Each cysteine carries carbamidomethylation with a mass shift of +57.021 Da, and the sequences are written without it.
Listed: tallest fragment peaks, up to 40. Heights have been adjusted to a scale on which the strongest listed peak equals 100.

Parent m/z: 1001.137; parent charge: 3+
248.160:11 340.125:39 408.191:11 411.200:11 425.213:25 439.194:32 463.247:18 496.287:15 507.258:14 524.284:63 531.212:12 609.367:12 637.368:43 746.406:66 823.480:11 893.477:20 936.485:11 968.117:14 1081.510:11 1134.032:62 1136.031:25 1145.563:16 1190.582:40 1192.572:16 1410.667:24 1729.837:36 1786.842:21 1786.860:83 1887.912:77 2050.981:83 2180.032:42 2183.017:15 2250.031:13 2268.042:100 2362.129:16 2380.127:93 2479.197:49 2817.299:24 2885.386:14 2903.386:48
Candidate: LS(+79.97)GGQVLSEYTGPTSADLDHFPSVSQTK
Estimated confidence: highly likely
Competing matches: none close
Calculated monoisotopic mass: 3000.3754 Da
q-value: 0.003
Species: Homo sapiens
Observed mass: 3000.389 Da
Order not fixed by the main ion series: L1-Q5, P13-L18, D19-H20, P22-V24, S25-Q26, T27-K28
Fragment assignments: 248.160 y2+ | 425.213 b5-H3PO4+ | 463.247 y4+ | 507.258 y9-NH3++ | 524.284 b6-H3PO4+ | 637.368 b7-H3PO4+ | 746.406 y7+ | 893.477 y8+ | 1081.510 y20-H2O++ | 1134.032 y21++ | 1145.563 y10+ | 1190.582 y22++ | 1729.837 y16+ | 1786.860 y17+ | 1887.912 y18+ | 2050.981 y19+ | 2180.032 y20+ | 2250.031 y21-NH3+ | 2362.129 y22-H2O+ | 2380.127 y22+ | 2479.197 y23+

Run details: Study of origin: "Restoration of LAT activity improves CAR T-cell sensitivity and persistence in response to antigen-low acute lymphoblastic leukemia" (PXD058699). The biological source of the sample is Homo sapiens. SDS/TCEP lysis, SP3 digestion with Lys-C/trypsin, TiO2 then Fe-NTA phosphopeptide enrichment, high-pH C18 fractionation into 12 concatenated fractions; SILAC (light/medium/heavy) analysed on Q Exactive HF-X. The proteins had been digested by trypsin. The instrument used was Q Exactive HF-X. Processing: isotope clusters collapsed and converted to charge 1; other peaks left as measured.